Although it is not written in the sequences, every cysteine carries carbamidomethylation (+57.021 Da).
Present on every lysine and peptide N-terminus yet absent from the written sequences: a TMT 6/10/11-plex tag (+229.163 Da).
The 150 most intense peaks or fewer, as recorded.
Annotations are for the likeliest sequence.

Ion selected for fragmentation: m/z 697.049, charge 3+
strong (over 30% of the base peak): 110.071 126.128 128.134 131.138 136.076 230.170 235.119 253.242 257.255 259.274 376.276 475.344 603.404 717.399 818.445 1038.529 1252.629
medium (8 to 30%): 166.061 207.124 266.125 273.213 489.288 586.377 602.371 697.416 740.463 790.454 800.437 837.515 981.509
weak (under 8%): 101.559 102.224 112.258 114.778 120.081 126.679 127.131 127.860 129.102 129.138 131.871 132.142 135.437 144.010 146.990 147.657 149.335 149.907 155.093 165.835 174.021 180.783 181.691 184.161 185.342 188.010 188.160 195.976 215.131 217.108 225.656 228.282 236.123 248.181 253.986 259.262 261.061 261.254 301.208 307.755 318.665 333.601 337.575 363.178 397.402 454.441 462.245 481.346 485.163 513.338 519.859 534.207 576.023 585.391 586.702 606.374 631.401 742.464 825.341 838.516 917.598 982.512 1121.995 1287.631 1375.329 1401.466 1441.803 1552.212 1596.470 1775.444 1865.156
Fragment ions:
376.276  y1+
475.344  y2+
603.404  y3+
740.463  y4+
837.515  y5+
301.208  b1+
489.288  b3+
602.371  b4+
717.399  b5+
818.445  b6+
981.509  b7+
1038.529  b8+
1252.629  b10+
585.391  y3-H2O+
586.377  y3-NH3+
800.437  b6-H2O+
273.213  a1+
790.454  a6+
207.124  internal PH-CO
235.119  internal PH
266.125  internal HQ
363.178  internal PHQ
462.245  internal PHQV
110.071  immonium H
136.076  immonium Y
230.170  cleaved tag
126.128  tag reporter
127.131  tag reporter
128.134  tag reporter
129.138  tag reporter
131.138  tag reporter
132.142  tag reporter M+1
236.123  internal PH M+1
838.516  y5+ M+1
982.512  b7+ M+1
Rank 1: ASTLDTYGVDPHQVK (99%)
Share of listed intensity explained: 67%; Cleavages seen: 12 of 14; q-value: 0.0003; Source protein: FERM domain-containing protein (MGAL_10B020586, A0A8B6CA82); Protein positions: 197-211; Neutral mass: 2088.125 Da

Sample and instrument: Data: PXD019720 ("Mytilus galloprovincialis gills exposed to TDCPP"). The biological source of the sample is Mytilus galloprovincialis. The sample was digested using trypsin. The data come from LTQ Orbitrap Elite.